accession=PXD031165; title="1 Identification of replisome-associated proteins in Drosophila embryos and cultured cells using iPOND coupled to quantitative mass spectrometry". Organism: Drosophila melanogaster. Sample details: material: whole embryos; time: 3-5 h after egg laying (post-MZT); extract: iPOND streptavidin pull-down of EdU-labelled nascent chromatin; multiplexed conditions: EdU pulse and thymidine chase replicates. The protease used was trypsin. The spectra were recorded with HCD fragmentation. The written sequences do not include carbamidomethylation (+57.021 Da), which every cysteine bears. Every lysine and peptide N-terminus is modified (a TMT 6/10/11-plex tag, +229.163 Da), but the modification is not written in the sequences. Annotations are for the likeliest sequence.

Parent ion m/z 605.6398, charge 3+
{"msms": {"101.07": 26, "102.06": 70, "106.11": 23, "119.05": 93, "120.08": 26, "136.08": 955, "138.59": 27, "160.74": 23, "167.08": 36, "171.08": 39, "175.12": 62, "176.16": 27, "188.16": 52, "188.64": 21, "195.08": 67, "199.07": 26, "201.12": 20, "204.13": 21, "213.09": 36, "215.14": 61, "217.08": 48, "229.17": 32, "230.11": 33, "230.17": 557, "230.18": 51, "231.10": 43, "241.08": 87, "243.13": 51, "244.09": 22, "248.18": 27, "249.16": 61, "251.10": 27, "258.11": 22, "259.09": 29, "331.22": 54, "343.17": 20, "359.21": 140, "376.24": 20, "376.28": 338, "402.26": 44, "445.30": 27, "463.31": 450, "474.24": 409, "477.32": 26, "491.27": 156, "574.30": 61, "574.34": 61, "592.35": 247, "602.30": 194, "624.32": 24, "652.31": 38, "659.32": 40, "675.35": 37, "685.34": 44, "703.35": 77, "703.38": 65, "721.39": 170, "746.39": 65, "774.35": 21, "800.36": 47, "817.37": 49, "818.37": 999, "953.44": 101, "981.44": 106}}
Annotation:
m/z 101.07: imm Q
m/z 102.06: imm E
m/z 136.08: imm Y
m/z 188.64: y1(2+)
m/z 199.07: internal TD-H2O
m/z 215.14: internal LE-CO
m/z 217.08: internal TD
m/z 230.11: internal QT
m/z 230.17: tag ion
m/z 231.10: internal EE-CO
m/z 241.08: internal EE-H2O
m/z 243.13: internal LE
m/z 244.09: internal DQ
m/z 259.09: internal EE
m/z 331.22: a1
m/z 359.21: b1
m/z 376.28: y1
m/z 445.30: y2-H2O
m/z 463.31: y2
m/z 474.24: b2
m/z 574.30: a3
m/z 574.34: y3-H2O
m/z 592.35: y3
m/z 602.30: b3
m/z 675.35: a4
m/z 685.34: b4-H2O
m/z 703.35: b4
m/z 703.38: y4-H2O
m/z 721.39: y4
m/z 800.36: b5-H2O
m/z 818.37: b5
m/z 953.44: a6
m/z 981.44: b6
Ranking:
1. EDQTDYLEESK (almost certain)
Chemical formula: C72[13C]8H125N15[15N]2O30
Calculated monoisotopic mass: 1813.8987 Da
Precursor mass error: -0.6 ppm
Share of listed intensity explained: 82%
Source protein: Heat shock protein 83 (Hsp83, P02828)
Organism: Drosophila melanogaster
Neutral mass: 1813.898 Da